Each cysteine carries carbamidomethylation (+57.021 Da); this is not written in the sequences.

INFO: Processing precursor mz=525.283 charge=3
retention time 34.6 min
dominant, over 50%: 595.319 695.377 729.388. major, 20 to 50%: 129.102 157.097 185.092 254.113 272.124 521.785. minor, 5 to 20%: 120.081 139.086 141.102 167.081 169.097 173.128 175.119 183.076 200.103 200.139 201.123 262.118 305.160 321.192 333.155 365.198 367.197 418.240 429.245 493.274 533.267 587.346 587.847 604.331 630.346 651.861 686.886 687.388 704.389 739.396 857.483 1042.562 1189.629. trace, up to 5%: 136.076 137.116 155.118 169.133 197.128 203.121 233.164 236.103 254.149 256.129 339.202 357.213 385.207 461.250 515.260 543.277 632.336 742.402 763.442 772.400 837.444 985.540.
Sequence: (ac)-AASIFGGAKPVDTAAR, almost certain
PTMs: acetylation on the N-terminus; Calculated monoisotopic mass: 1572.8260 Da; Share of listed intensity explained: 74%; Precursor neutral mass: 1572.827 Da
Assignments: y1 = 175.119, y4 = 418.240, y5 = 533.267, y6 = 632.336, y7 = 729.388, y7++ = 365.198, y8 = 857.483, y8++ = 429.245, y10 = 985.540, y10++ = 493.274, y11 = 1042.562, y11++ = 521.785, y12 = 1189.629, y12++ = 595.319, y13++ = 651.861, y14++ = 695.377, b2 = 185.092, b3 = 272.124, b4 = 385.207, y5-H2O = 515.260, b2-H2O = 167.081, b3-H2O = 254.113, b4-H2O = 367.197, a2 = 157.097, a4 = 357.213, internal-PV-CO = 169.133, internal-SI-CO = 173.128, internal-PV = 197.128, internal-AK = 200.139, internal-SI = 201.123, internal-FGG = 262.118, internal-FGGA = 333.155, Imm-F = 120.081

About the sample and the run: The sample material stems from Homo sapiens. Sample details: strain: A549; material: cells; treatment: TNF-alpha; extract: FLAG-TNF receptor complex pull-down, in-gel digestion; method: SILAC labelling; fraction: 4. Protease used: trypsin. Fragmentation = HCD.